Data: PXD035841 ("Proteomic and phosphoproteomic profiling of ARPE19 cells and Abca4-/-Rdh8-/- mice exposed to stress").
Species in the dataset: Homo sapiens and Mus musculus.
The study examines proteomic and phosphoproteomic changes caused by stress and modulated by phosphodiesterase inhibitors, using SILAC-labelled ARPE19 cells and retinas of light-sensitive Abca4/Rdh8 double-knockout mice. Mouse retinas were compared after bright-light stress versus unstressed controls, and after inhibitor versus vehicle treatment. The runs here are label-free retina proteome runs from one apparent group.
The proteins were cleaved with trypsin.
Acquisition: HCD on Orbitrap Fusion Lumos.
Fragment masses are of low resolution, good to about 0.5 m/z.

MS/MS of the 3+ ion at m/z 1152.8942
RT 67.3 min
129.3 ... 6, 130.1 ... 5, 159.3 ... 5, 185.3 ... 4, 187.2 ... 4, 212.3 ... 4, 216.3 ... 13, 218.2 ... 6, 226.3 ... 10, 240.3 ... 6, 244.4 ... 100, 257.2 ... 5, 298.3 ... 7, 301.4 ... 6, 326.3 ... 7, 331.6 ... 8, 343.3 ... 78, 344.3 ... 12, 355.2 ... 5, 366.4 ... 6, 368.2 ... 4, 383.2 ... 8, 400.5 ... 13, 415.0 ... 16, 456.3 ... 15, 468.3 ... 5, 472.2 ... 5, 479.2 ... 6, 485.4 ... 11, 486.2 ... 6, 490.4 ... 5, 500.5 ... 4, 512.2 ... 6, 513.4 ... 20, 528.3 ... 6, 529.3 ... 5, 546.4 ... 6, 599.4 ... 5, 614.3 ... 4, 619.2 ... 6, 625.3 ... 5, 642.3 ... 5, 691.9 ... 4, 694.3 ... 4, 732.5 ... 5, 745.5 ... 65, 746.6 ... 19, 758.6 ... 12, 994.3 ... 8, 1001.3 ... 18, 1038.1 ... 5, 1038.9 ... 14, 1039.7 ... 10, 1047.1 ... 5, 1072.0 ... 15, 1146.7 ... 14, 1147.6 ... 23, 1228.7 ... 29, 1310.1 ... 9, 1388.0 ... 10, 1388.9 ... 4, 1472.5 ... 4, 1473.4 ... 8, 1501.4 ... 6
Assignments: b2+ at 244.4 | b3+ at 343.3 | y7+ at 745.5 | y22++ at 1228.7 | b5+ at 513.4 | y7+ isotope at 746.6 | b4+ at 456.3 | y29+++ at 1072.0 | y28+++ at 1038.9 | b10-H2O+ at 1146.7 | a2+ at 216.3 | y14++ at 758.6 | a5+ at 485.4 | b2-H2O+ at 226.3 | y13+ at 1388.0 | y23++ at 1310.1 | y1-H2O+ at 129.3 | y2+ at 218.2 | y27++ at 1501.4 | imm(W) at 159.3 | y13+ isotope at 1388.9
Rank 1: GWVLGPNNYYSFASQQQ[+0.9840]KPEDSTIPSTELAK - long shot, 30%; alternatively GWVLGPNNYYSFASQQ[+0.9840]QKPEDSTIPSTELAK - long shot, 25%; alternatively GWVLGPNNYYSFASQ[+0.9840]QQKPEDSTIPSTELAK - long shot, 25%
The peaks do not settle the modification site.
Observed mass: 3455.661 Da